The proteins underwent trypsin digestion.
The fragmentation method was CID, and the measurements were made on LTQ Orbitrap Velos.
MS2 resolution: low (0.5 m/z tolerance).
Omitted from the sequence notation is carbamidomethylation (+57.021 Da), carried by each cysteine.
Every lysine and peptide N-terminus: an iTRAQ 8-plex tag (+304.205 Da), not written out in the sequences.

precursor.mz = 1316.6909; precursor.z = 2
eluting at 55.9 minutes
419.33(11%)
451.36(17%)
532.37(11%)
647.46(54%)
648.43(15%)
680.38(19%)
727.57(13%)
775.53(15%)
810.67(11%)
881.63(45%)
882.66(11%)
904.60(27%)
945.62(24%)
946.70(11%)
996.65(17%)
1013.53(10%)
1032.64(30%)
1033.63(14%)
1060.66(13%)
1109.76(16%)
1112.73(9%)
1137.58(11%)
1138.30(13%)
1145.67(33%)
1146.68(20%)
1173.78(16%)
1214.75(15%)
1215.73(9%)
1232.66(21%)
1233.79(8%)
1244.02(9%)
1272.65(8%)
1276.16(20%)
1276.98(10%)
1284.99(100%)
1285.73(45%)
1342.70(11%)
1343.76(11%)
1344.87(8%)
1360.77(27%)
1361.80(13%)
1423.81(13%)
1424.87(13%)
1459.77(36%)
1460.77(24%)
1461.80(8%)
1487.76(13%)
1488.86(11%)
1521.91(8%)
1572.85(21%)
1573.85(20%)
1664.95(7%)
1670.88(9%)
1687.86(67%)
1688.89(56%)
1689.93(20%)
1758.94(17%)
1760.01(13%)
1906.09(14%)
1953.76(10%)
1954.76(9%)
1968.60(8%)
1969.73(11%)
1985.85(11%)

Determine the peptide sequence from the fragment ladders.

Precursor neutral mass is 2631.367 Da (m/z 1316.6909, charge state 2+).

y-ion series, C-terminus onward, starting at 19.018 (water plus a proton):
y1 451.36: +432.34 = K(+304.21)
y3 727.57: +276.21 = tentatively E + F, or E + M(+15.99), or L/I + Y, order unknown
y5 945.62: +218.05 = tentatively A + F, or A + M(+15.99), or M + S, order unknown
y6 1060.66: +115.04 = D
y7 1173.78: +113.12 = L/I
y8 1272.65: +98.87 = V
y10 1487.76: +215.11 = tentatively N + T, or Q + S, order unknown
y(n) 1985.85: +498.09 = a gap, left open
Mass difference, last y ion to MH+: 646.52 = tentatively R + W, after taking off the terminal +304.21, order unknown

b ions, from the N-terminus, starting at a proton (1.007):
b1 419.33: +418.32 = N with the terminal +304.21
b2 532.37: +113.04 = L/I
b3 647.46: +115.09 = D
b4 775.53: +128.07 = Q
b5 904.60: +129.07 = E
b6 1032.64: +128.04 = Q
b7 1145.67: +113.03 = L/I
b8 1232.66: +86.99 = S
b9 1360.77: +128.11 = Q
b10 1459.77: +99.00 = V
b11 1572.85: +113.08 = L/I
b12 1687.86: +115.01 = D
b13 1758.94: +71.08 = A
b14 1906.09: +147.15 = tentatively F, or M(+15.99)
From the end of the b ladder to the whole peptide (MH+, less water): 708.27 = a gap, left open

Combined: NLDQEQLSQVLDA[147.15][276.21]K. These steps give only the mass of each gap. Read L as L or I.

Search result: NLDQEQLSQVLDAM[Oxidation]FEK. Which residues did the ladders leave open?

M[Oxidation] weighs 147.035, for the gap of 147.15.
FE weighs 276.111, for the gap of 276.21.
Its calculated mass is 2631.368 Da, and the precursor gives 2631.367.

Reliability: confident, 99%
Assigned peaks: 451.36: y(1), 727.57: y(3), 945.62: y(5), 1060.66: y(6), 1173.78: y(7), 1272.65: y(8), 1487.76: y(10), 1985.85: y(14), 419.33: b(1), 532.37: b(2), 647.46: b(3), 775.53: b(4), 904.60: b(5), 1032.64: b(6), 1145.67: b(7), 1232.66: b(8), 1360.77: b(9), 1459.77: b(10), 1572.85: b(11), 1687.86: b(12), 1758.94: b(13), 1906.09: b(14), 1214.75: b(8)-H2O, 1342.70: b(9)-H2O, 1343.76: b(9)-NH3, 1670.88: b(12)-NH3, 648.43: b(3) isotope, 946.70: y(5) isotope, 1033.63: b(6) isotope, 1146.68: b(7) isotope, 1215.73: b(8)-H2O isotope, 1233.79: b(8) isotope, 1344.87: b(9)-NH3 isotope, 1361.80: b(9) isotope, 1460.77: b(10) isotope, 1488.86: y(10) isotope, 1573.85: b(11) isotope, 1688.89: b(12) isotope, 1760.01: b(13) isotope